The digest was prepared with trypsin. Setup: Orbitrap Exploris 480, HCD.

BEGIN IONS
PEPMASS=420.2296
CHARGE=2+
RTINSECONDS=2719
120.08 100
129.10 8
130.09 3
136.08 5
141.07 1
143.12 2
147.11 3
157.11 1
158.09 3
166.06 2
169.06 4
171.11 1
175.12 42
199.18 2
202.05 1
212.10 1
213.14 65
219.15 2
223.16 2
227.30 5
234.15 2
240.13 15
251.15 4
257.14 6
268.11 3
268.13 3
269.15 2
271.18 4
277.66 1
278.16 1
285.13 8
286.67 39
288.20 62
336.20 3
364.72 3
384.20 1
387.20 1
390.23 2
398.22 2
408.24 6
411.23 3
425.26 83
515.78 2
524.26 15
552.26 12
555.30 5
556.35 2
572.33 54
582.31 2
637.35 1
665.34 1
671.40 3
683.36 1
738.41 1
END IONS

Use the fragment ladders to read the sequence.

Precursor m/z 420.2296 at 2+ works out to 838.445 Da neutral mass.

The y ladder begins at 19.018 (water plus a proton) and is read from the C-terminus:
y1 175.12: +156.10 = R
y2 288.20: +113.08 = L/I
y3 425.26: +137.06 = H
y4 572.33: +147.07 = F
y5 671.40: +99.07 = V
Going from the last y ion to the whole peptide (MH+): 168.05 = residues not identified by this step

b series read N-terminus first; origin at a proton (1.007):
b ion 169.06: +168.05 = residues not identified by this step
b ion 268.13: +99.07 = V
b ion 552.26: +284.13 = maybe F + H; order not shown
b ion 665.34: +113.08 = L/I
Spacing between the final b ion and MH+ minus water: 156.10 = R

Reading, N- to C-terminus: [168.05 Da]VFHLR (unresolved stretches are given as masses). I and L are not distinguished.

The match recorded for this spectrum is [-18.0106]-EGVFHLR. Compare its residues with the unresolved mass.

168.05 Da is [-18.0106]-EG, whose residues add up to 168.053.
Whole peptide: calculated 838.445 Da, measured 838.445.

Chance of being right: 0.90
Annotated peaks: Imm-F = 120.08, a2 = 141.07, y1-18 = 157.11, y1-17 = 158.09, b2 = 169.06, y1 = 175.12, internal HL-28 = 223.16, a3 = 240.13, internal HL = 251.15, internal FH-28 = 257.14, b3 = 268.13, y2-17 = 271.18, y4-17^2+ = 278.16, internal FH = 285.13, y4^2+ = 286.67, y2 = 288.20, y5^2+ = 336.20, y6^2+ = 364.72, internal VFH = 384.20, internal FHL = 398.22, y3-17 = 408.24, precursor-18^2+ = 411.23, y3 = 425.26, a5 = 524.26, b5 = 552.26, y4-17 = 555.30, y4 = 572.33, a6 = 637.35, b6 = 665.34, y5 = 671.40